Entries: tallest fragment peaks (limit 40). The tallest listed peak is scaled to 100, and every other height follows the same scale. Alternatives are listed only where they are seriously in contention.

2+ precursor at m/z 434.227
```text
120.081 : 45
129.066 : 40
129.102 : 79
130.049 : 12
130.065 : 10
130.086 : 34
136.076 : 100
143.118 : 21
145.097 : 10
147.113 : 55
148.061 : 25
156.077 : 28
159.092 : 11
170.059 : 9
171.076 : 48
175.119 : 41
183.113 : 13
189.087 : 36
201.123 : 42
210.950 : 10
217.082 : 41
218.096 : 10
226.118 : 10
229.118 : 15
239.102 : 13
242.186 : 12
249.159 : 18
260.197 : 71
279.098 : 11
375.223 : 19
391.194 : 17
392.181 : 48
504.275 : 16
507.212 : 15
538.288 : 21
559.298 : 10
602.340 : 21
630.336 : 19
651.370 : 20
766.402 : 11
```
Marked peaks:
147.113	y1 +K
260.197	y2 +I
375.223	y3 +D
538.288	y4 +Y
651.370	y5 +L
766.402	y6 +D
217.082	b2 +TD
129.102	y1-H2O
130.086	y1-NH3
242.186	y2-H2O
189.087	a2
392.181	int DLY
507.212	int DLYD
136.076	imm(Y)
Likeliest peptide: TDLYDIK, 0.99
Formula: C39H62N8O14
Explained intensity: 52%
Bonds covered: 6 of 6
Neutral mass: 866.439 Da
Termini: one end was not made by the enzyme
Order taken from the database: none

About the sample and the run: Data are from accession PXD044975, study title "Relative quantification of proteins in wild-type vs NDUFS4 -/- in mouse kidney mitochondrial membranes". Sample organism: Mus musculus. Conditions of this sample: material: kidney mitochondrial membranes; genotype: Ndufs4 knockout (-/-); health: Leigh syndrome model; time: age 4-5 weeks. The proteins underwent trypsin digestion. Data were collected with HCD fragmentation on Q Exactive HF.